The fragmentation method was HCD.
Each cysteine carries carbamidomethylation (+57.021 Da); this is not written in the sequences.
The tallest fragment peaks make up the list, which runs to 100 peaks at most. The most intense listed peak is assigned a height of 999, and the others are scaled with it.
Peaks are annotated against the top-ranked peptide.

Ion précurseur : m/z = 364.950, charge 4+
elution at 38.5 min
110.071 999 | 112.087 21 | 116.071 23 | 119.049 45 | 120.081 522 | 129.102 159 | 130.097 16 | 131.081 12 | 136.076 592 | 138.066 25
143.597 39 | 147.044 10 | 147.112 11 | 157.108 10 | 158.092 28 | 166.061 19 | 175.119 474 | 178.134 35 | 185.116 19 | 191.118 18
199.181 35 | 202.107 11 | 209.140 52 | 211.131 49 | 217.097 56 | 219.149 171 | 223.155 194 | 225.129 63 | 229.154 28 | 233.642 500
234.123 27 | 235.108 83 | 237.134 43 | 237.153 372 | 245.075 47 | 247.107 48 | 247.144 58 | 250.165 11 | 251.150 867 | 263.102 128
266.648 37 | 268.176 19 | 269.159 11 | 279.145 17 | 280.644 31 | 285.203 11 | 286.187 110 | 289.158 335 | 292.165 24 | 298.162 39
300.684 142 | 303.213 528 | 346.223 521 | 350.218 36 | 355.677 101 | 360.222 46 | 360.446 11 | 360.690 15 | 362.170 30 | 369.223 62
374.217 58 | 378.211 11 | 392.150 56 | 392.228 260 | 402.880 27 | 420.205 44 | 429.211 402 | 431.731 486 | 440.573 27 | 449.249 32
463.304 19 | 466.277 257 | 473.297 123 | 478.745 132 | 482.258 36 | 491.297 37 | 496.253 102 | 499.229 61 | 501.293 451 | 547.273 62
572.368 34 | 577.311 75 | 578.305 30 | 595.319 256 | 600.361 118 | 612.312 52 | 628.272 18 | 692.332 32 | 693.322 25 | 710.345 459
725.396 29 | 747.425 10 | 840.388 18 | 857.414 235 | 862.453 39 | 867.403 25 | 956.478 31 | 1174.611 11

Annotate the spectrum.
immonium H (110.071), immonium R-NH3 (112.087), immonium F (120.081), immonium Y (136.076), y2-NH3++ (143.597), y1-H2O (157.108), y1-NH3 (158.092), y1 (175.119), internal HV-CO (209.140), internal VF-CO (219.149), a2 (223.155), y3-NH3++ (225.129), y3++ (233.642), internal FD-CO (235.108), internal HV (237.134), internal DE (245.075), internal VF (247.144), b2 (251.150), internal FD (263.102), y2-H2O (285.203), y2-NH3 (286.187), y4-H2O++ (289.158), internal YK (292.165), y4++ (298.162), b5++ (300.684), y2 (303.213), b3-H2O (346.223), internal LHV (350.218), y5++ (355.677), prec-H2O++++ (360.446), prec-NH3++++ (360.690), internal VFD (362.170), b6++ (374.217), y9+++ (402.880), y6-H2O++ (420.205), y6++ (429.211), b7++ (431.731), y10+++ (440.573), y3-NH3 (449.249), internal LLHV (463.304), y3 (466.277), a4 (473.297), y7++ (478.745), b8++ (496.253), internal HVFD (499.229), b4 (501.293), y8++ (547.273), a5 (572.368), y4-H2O (577.311), y4 (595.319), b5 (600.361), y5-H2O (692.332), y5-NH3 (693.322), y5 (710.345), b6 (747.425), y6-NH3 (840.388), y6 (857.414), b7 (862.453), y7 (956.478)

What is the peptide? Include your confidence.
HLLHVFDEYKR
Match probability: 0.90
Competing matches: none

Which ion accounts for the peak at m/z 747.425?
mz=747.425; ion=b6; description=the first 6 residues (HLLHVF), charge 1+

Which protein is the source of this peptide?
Annexin A4 (ANXA4, P09525), residues 204 to 214.

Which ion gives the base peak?
The ion observed at m/z 110.071 is immonium H. It represents the immonium ion of histidine.